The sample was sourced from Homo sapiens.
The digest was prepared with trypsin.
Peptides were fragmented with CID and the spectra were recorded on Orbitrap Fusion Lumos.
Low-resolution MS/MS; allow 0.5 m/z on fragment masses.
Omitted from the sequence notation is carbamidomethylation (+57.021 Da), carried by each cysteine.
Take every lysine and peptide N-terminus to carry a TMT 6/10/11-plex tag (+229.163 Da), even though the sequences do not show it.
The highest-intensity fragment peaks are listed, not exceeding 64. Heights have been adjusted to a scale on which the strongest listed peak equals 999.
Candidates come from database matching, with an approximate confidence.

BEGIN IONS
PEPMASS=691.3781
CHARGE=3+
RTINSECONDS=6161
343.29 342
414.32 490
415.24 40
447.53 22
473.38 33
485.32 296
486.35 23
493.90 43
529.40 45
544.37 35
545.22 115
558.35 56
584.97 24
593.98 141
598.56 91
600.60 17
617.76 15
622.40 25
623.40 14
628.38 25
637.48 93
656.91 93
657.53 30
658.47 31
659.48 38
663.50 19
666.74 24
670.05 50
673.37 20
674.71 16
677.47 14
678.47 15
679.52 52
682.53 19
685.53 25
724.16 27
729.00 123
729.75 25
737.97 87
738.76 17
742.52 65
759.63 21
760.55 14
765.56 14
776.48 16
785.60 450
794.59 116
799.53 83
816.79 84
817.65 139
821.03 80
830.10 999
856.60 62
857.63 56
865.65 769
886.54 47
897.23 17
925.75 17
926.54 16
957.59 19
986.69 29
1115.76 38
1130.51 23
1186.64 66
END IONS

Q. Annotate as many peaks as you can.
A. 343.29 y3+ or b1+, 414.32 y4+, 415.24 y4+ isotope, 485.32 y5+, 486.35 y5+ isotope, 529.40 b3+, 584.97 b9-H2O++, 593.98 b9++, 598.56 y6+, 628.38 b10-H2O++, 637.48 b10++, 656.91 b11-H2O++, 729.00 y15++ or b13-H2O++, 737.97 b13++, 742.52 y8+, 785.60 b14-H2O++, 794.59 b14++, 799.53 y9+, 821.03 b15-H2O++, 830.10 b15++, 865.65 y18++ or b16++, 886.54 y10+, 957.59 y11+, 986.69 b7+, 1115.76 b8+, 1186.64 b9+

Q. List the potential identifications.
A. ISVSLQEEASGGSLAAPAR [near certain]